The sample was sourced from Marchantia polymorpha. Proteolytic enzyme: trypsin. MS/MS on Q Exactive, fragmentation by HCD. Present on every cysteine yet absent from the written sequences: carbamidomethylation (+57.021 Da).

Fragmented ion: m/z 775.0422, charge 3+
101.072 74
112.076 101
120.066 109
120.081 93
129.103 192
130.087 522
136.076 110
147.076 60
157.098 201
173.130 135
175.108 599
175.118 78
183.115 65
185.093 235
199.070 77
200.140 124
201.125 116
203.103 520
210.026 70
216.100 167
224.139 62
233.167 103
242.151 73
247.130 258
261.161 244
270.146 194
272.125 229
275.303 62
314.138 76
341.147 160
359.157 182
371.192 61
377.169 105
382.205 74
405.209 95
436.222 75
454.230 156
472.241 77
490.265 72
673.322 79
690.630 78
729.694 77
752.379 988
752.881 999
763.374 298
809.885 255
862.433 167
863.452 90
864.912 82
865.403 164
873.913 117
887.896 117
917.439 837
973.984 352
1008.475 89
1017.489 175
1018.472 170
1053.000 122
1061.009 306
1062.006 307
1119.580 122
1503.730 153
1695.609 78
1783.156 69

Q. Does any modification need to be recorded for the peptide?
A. Negative.

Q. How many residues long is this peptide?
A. It contains 21 residues.

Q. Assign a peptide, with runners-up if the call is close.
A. TTSSLSQDPTGEEKVMQVTER (prob. 0.99)

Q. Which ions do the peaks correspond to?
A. y1 = 175.118, y3 = 405.209, y6 = 763.374, y7 = 862.433, y9 = 1119.580, y13 = 1503.730, y13++ = 752.379, y14++ = 809.885, y15++ = 873.913, y17++ = 973.984, y18++ = 1017.489, y19++ = 1061.009, b2 = 203.103, b4 = 377.169, b9 = 917.439, b10 = 1018.472, y15-H2O++ = 864.912, y15-NH3++ = 865.403, y18-H2O++ = 1008.475, b2-H2O = 185.093, b3-H2O = 272.125, b4-H2O = 359.157, b5-H2O = 472.241, a2 = 175.108, int SL-CO = 173.130, int SL = 201.125, int SQ = 216.100, int QDP = 341.147, imm(Q) = 101.072, y13++ iso1 = 752.881

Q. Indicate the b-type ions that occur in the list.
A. b2, b4, b9 and b10.

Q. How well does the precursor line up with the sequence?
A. That is an error of +1.7 ppm, since the calculated m/z is 775.0409.